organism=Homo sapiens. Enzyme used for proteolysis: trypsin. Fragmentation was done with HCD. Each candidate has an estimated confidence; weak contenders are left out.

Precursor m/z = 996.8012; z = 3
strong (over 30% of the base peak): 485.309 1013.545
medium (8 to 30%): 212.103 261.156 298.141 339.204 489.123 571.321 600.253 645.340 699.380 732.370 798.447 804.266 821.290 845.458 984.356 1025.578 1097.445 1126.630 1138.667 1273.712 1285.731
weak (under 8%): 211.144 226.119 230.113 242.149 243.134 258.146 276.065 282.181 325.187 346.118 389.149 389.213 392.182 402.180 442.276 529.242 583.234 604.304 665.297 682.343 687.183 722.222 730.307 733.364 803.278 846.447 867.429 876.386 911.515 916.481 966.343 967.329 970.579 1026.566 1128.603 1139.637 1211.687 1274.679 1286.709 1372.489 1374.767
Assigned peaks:
485.309	y4
645.340	y5 +C(+57.02)
732.370	y6 +S
845.458	y7 +L
916.481	y8 +A
1013.545	y9 +P
1126.630	y10 +L
1273.712	y11 +F
346.118	b3 +QC(+57.02)G
722.222	b6 +C(+57.02)SE
821.290	b7 +V
984.356	b8 +Y
1097.445	b9 +L
1372.489	b11 +DC(+57.02)
258.146	y2-NH3
489.123	b4-NH3
803.278	b7-H2O
804.266	b7-NH3
966.343	b8-H2O
967.329	b8-NH3
211.144	int. LP
212.103	int. QT-H2O
230.113	int. QT
242.149	int. LQ
276.065	int. DC(+57.02)
282.181	int. LPA
339.204	int. PLQ
389.149	int. LDC(+57.02)
392.182	int. EVY
402.180	int. C(+57.02)LQ
529.242	int. PALSC(+57.02)
Hits: {"QC(+57.02)GC(+57.02)SEVYLDC(+57.02)LQTFLPALSC(+57.02)PLQK at M+1": "highly likely, 90%"}
PTMs: carbamidomethylation on C2, carbamidomethylation on C4, carbamidomethylation on C11 and carbamidomethylation on C21
Elemental formula: C128H203N33O41S4
Calculated monoisotopic mass: 2986.3697 Da
Matched intensity: 60%
From protein: Exportin-T (XPOT, O43592)
Location: 673-697